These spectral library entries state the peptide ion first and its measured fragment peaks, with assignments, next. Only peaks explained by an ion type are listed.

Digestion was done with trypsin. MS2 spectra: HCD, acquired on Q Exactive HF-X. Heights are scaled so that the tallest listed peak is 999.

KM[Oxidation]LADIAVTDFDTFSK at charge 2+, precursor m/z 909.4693
120.083	282	immonium F
129.104	452	y1-H2O
147.115	267	y1
234.148	279	y2
276.140	204	b2
399.228	333	internal DIAV
482.266	257	y4
575.291	197	b5
744.366	192	y6
877.464	999	p-CH4SO²⁺
960.444	316	y8
1112.546	212	y10-H2O
1130.547	478	y10
1243.632	204	y11
1319.643	189	b12-NH3
1358.668	196	y12
1429.692	195	y13
1542.784	210	y14
Probability correct: 0.99

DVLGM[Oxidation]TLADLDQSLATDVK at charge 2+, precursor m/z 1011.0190
129.104	170	y1-H2O
147.115	189	y1
187.109	190	a2
215.105	529	b2
246.184	234	y2
306.114	168	internal GM[Oxidation]T
361.212	183	y3
385.215	312	b4
462.264	258	y4
532.250	153	b5
533.297	269	y5
733.418	299	y7
746.383	175	b7
976.499	439	y9
1089.589	209	y10
1204.611	722	y11
1275.652	999	y12
1388.739	311	y13
1489.777	220	y14
Probability correct: 0.99